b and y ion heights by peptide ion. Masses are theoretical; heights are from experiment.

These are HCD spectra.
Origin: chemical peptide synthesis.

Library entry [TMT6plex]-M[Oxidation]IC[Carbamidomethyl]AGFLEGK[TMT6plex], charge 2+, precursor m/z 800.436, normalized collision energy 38
376.276[29%] [y1]
377.206[39%] [b1]
433.297[100%] [y2]
490.290[8%] [b2]
562.340[44%] [y3]
650.320[7%] [b3]
675.424[31%] [y4]
721.357[4%] [b4]
778.379[4%] [b5]
822.492[13%] [y5]
879.514[33%] [y6]
925.447[3%] [b6]
950.551[26%] [y7]
1038.531[2%] [b7]
1110.582[25%] [y8]
1167.574[1%] [b8]
1223.666[16%] [y9]

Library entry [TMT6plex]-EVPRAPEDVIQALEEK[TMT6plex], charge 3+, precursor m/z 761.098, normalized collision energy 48
253.163[4%] [y2(2+)]
356.221[19%] [b4(2+)]
359.213[57%] [b1]
376.276[49%] [y1]
391.740[2%] [b5(2+)]
440.266[1%] [b6(2+)]
458.281[52%] [b2]
504.787[12%] [b7(2+)]
505.318[21%] [y2]
562.301[100%] [b8(2+)]
611.835[11%] [b9(2+)]
634.361[17%] [y3]
668.377[5%] [b10(2+)]
711.435[6%] [b4]
732.406[9%] [b11(2+)]
747.445[9%] [y4]
818.482[7%] [y5]
946.541[2%] [y6]
1059.625[1%] [y7]
1123.594[19%] [b8]
1222.663[2%] [b9]
1335.747[1%] [b10]

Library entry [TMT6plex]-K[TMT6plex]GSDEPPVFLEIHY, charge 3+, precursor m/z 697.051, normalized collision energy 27
182.081[1%] [y1]
294.218[1%] [b1(2+)]
319.140[53%] [y2]
423.758[30%] [b4(2+)]
432.224[11%] [y3]
488.279[18%] [b5(2+)]
536.806[8%] [b6(2+)]
557.800[3%] [y9(2+)]
561.267[2%] [y4]
585.332[2%] [b7(2+)]
634.866[23%] [b8(2+)]
674.351[2%] [y5]
708.400[41%] [b9(2+)]
764.942[24%] [b10(2+)]
829.464[100%] [b11(2+)]
846.509[2%] [b4]
886.006[39%] [b12(2+)]
975.551[4%] [b5]
1114.593[4%] [y9]
1243.636[3%] [y10]

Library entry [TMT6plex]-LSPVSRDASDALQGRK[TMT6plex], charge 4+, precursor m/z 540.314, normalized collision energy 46
266.692[1%] [y2(2+)]
295.203[3%] [y3(2+)]
343.254[31%] [b1]
359.232[2%] [y4(2+)]
376.276[41%] [y1]
415.774[2%] [y5(2+)]
430.286[100%] [b2]
435.274[5%] [b6(2+)]
451.293[36%] [y6(2+)]
492.787[10%] [b7(2+)]
508.806[4%] [y7(2+)]
511.616[1%] [y12(3+)]
528.306[4%] [b8(2+)]
552.322[6%] [y8(2+)]
571.822[4%] [b9(2+)]
587.841[13%] [y9(2+)]
606.001[2%] [y15(3+)]
626.407[20%] [b4]
629.335[81%] [b10(2+)]
645.354[8%] [y10(2+)]
664.854[13%] [b11(2+)]
713.440[6%] [b5]
721.396[3%] [b12(2+)]
813.936[3%] [b14(2+)]
901.578[3%] [y6]
1257.664[4%] [b10]

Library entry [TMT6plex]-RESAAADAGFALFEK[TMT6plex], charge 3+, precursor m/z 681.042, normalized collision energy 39
258.161[1%] [b2(2+)]
301.677[2%] [b3(2+)]
326.697[3%] [y3(2+)]
337.195[2%] [b4(2+)]
372.714[8%] [b5(2+)]
376.276[60%] [y1]
386.271[4%] [b1]
408.232[7%] [b6(2+)]
465.746[100%] [b7(2+)]
501.264[23%] [b8(2+)]
505.318[62%] [y2]
515.314[3%] [b2]
529.775[79%] [b9(2+)]
603.309[39%] [b10(2+)]
638.828[26%] [b11(2+)]
652.387[66%] [y3]
673.383[2%] [b4]
695.370[3%] [b12(2+)]
744.420[3%] [b5]
765.471[25%] [y4]
815.457[3%] [b6]
836.508[13%] [y5]
930.484[13%] [b7]
983.576[1%] [y6]
1001.521[1%] [b8]
1058.543[17%] [b9]
1111.635[1%] [y8]
1205.611[3%] [b10]
1276.648[3%] [b11]

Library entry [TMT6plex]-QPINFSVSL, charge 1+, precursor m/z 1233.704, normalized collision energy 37
219.134[2%] [y2]
358.229[100%] [b1]
455.282[18%] [b2]
568.366[14%] [b3]
682.409[19%] [b4]
829.477[7%] [b5]
916.509[7%] [b6]

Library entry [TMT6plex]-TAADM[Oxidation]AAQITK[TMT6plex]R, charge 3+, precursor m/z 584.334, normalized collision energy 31
175.119[21%] [y1]
266.692[4%] [y2(2+)]
331.218[15%] [b1]
402.255[8%] [b2]
437.787[7%] [y5(2+)]
473.292[10%] [b3]
508.824[14%] [y7(2+)]
582.342[61%] [y8(2+)]
588.319[100%] [b4]
633.424[9%] [y3]
639.856[4%] [y9(2+)]
675.374[10%] [y10(2+)]
710.893[18%] [y11(2+)]
735.354[11%] [b5]
788.942[22%] [b11(2+)]
806.392[7%] [b6]
874.567[8%] [y5]
877.429[12%] [b7]
945.604[8%] [y6]
1005.487[8%] [b8]

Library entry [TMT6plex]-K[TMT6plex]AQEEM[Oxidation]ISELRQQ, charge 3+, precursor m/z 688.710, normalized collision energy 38
147.076[11%] [y1]
275.135[7%] [y2]
294.218[14%] [b1(2+)]
329.736[15%] [b2(2+)]
393.766[37%] [b3(2+)]
431.236[8%] [y3]
458.287[54%] [b4(2+)]
522.808[100%] [b5(2+)]
544.320[65%] [y4]
587.428[8%] [b1]
596.326[30%] [b6(2+)]
652.868[8%] [b7(2+)]
658.465[4%] [b2]
673.363[16%] [y5]
696.384[9%] [b8(2+)]
760.395[39%] [y6]
760.905[11%] [b9(2+)]
786.524[2%] [b3]
817.447[4%] [b10(2+)]
873.479[18%] [y7]
915.566[5%] [b4]
1020.514[2%] [y8]
1044.609[6%] [b5]
1149.557[2%] [y9]

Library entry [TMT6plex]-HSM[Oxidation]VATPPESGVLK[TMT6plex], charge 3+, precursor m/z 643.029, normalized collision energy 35
227.634[2%] [b2(2+)]
301.152[20%] [b3(2+)]
350.686[21%] [b4(2+)]
367.229[6%] [b1]
376.276[23%] [y1]
386.205[9%] [b5(2+)]
436.729[3%] [b6(2+)]
454.261[5%] [b2]
479.792[15%] [y7(2+)]
485.255[3%] [b7(2+)]
489.360[35%] [y2]
528.319[100%] [y8(2+)]
588.428[6%] [y3]
601.297[7%] [b3]
645.450[12%] [y4]
700.365[5%] [b4]
732.482[15%] [y5]
771.402[12%] [b5]
861.524[6%] [y6]
872.450[20%] [b6]
958.577[16%] [y7]
1055.630[8%] [y8]

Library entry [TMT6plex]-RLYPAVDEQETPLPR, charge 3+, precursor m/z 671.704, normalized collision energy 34
175.119[11%] [y1]
193.639[7%] [b1(2+)]
241.658[9%] [y4(2+)]
250.181[5%] [b2(2+)]
272.172[26%] [y2]
292.182[2%] [y5(2+)]
331.713[12%] [b3(2+)]
380.239[15%] [b4(2+)]
385.256[4%] [y3]
386.271[6%] [b1]
415.758[38%] [b5(2+)]
465.292[24%] [b6(2+)]
482.309[51%] [y4]
499.355[2%] [b2]
522.806[100%] [b7(2+)]
583.356[35%] [y5]
587.327[26%] [b8(2+)]
651.356[27%] [b9(2+)]
662.419[7%] [b3]
676.346[1%] [y12(2+)]
712.399[21%] [y6]
715.878[16%] [b10(2+)]
766.401[6%] [b11(2+)]
830.509[9%] [b5]
840.457[12%] [y7]
871.470[2%] [b13(2+)]
969.500[10%] [y8]
1044.604[5%] [b7]
1084.527[10%] [y9]
1173.646[2%] [b8]
1183.595[2%] [y10]